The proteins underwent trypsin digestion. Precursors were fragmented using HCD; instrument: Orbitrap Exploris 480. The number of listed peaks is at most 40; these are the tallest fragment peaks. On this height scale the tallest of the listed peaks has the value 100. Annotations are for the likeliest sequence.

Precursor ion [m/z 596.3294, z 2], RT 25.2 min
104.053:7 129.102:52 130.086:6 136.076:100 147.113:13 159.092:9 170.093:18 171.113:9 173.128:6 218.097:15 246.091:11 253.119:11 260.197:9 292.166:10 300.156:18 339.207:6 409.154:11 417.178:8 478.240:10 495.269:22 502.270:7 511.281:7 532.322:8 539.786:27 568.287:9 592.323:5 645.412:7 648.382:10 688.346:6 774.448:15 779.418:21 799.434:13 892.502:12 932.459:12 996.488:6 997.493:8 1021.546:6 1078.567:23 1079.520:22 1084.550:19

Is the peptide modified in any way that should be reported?
No, none to report.

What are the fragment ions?
147.113 y1, 260.197 y2, 648.382 y5, 779.418 y6, 892.502 y7, 1021.546 y8, 511.281 y8++, 1078.567 y9, 539.786 y9++, 171.113 b2, 300.156 b3, 932.459 b8, 129.102 y1-H2O, 130.086 y1-NH3, 502.270 y4-H2O, 104.053 imm(M)

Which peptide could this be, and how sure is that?
- IGEIMKMELK [high, 99%]

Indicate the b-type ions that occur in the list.
b2, b3 and b8.

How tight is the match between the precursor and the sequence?
Since the calculated m/z is 596.3274, the error works out to +3.3 ppm.

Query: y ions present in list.
y1, y2, y5, y6, y7, y8 and y9.